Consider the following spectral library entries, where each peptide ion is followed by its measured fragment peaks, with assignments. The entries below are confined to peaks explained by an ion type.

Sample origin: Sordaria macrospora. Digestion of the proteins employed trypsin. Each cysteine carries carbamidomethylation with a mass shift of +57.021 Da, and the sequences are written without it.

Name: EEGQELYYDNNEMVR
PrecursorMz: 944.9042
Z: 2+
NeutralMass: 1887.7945
mz: [136.076, 175.119, 186.087, 231.097, 241.082, 258.109, 259.092, 297.119, 298.101, 315.129, 405.228, 426.161, 444.171, 555.203, 573.216, 648.317, 668.288, 762.355, 877.382, 1023.418, 1040.446, 1186.481, 1203.509, 1316.594, 1317.597, 1445.631, 1446.635]
rel_int: [60, 171, 259, 54, 190, 61, 79, 89, 166, 354, 80, 234, 66, 341, 61, 58, 53, 362, 470, 53, 955, 63, 1000, 394, 439, 192, 279]
assignment: ["immonium Y", "y1", "internal GQ", "a2", "b2-H2O", "internal QE", "b2", "internal EGQ-H2O", "b3-H2O", "internal EGQ", "y3", "b4-H2O", "b4", "b5-H2O", "b5", "y5", "b6-H2O", "y6", "y7", "y8-NH3", "y8", "y9-NH3", "y9", "y10", "y10 13C", "y11", "y11 13C"]
Confidence: high

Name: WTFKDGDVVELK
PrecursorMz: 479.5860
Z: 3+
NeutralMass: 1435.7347
mz: [102.055, 120.081, 129.103, 130.086, 147.113, 159.092, 229.118, 242.186, 260.197, 276.170, 371.230, 389.239, 488.308, 493.260, 501.778, 575.316, 587.375, 625.836, 759.427, 833.344, 874.451, 1002.549]
rel_int: [78, 166, 984, 244, 431, 1000, 135, 92, 614, 79, 215, 183, 404, 76, 233, 107, 178, 101, 291, 311, 697, 224]
assignment: ["immonium E", "immonium F", "y1-H2O", "y1-NH3", "y1", "immonium W", "internal VE", "y2-H2O", "y2", "internal FK", "y3-H2O", "y3", "y4", "y9-NH3^2", "y9^2", "y10^2", "y5", "y11^2", "y7", "b7-NH3", "y8", "y9"]
Confidence: high

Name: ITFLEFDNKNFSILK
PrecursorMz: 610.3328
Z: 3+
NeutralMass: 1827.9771
mz: [129.102, 130.086, 147.113, 187.144, 197.129, 215.138, 260.196, 344.197, 362.207, 373.280, 390.203, 491.251, 607.378, 721.428]
rel_int: [445, 262, 513, 1000, 194, 677, 597, 158, 144, 113, 116, 114, 122, 313]
assignment: ["y1-H2O", "y1-NH3", "y1", "y3^2", "b2-H2O", "b2", "y2", "b3-H2O", "b3", "y3", "internal FLE", "internal TFLE", "y5", "y6"]
Confidence: high

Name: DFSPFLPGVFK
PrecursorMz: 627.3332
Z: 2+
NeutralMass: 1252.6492
mz: [120.081, 129.102, 147.114, 157.097, 185.092, 217.134, 235.107, 245.129, 254.149, 263.103, 294.181, 358.212, 547.325, 660.407, 807.473, 904.524]
rel_int: [227, 74, 74, 57, 90, 125, 865, 289, 56, 404, 86, 89, 1000, 278, 325, 438]
assignment: ["immonium F", "y1-H2O", "y1", "internal GV", "internal SP", "internal PF-CO", "a2", "internal PF", "internal PGV", "b2", "y2", "internal PFL", "y5", "y6", "y7", "y8"]
Confidence: high

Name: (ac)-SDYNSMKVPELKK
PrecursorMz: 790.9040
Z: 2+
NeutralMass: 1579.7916
mz: [129.102, 130.086, 136.076, 147.113, 227.066, 227.102, 242.187, 275.207, 278.114, 340.185, 388.291, 408.139, 468.281, 522.183, 591.201, 609.213, 614.388, 713.460, 722.251, 841.553, 949.409, 967.421, 1059.628, 1060.631]
rel_int: [1000, 151, 796, 287, 149, 147, 208, 244, 103, 174, 167, 176, 199, 87, 265, 392, 861, 228, 116, 183, 87, 413, 160, 179]
assignment: ["y1-H2O", "y1-NH3", "immonium Y", "y1", "b2-H2O", "internal PE", "internal LK", "y2", "internal YN", "internal PEL", "y3", "b3", "internal PELK", "b4", "b5-H2O", "b5", "y5", "y6", "b6-H2O", "y7", "b8-H2O", "b8", "y9", "y9 13C"]
Confidence: high

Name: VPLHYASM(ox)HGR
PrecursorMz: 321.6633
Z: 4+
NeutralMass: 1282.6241
mz: [110.071, 136.076, 175.119, 232.141, 348.203, 369.199, 414.213, 452.236, 516.236, 539.266, 603.267, 610.308, 773.370, 837.368, 910.425, 974.425]
rel_int: [1000, 402, 100, 265, 150, 335, 35, 98, 46, 263, 125, 467, 397, 233, 215, 204]
assignment: ["immonium H", "immonium Y", "y1", "y2", "internal PLH", "y3", "internal LHY", "y4-CH4SO", "y4", "y5-CH4SO", "y5", "y6-CH4SO", "y7-CH4SO", "y7", "y8-CH4SO", "y8"]
Confidence: high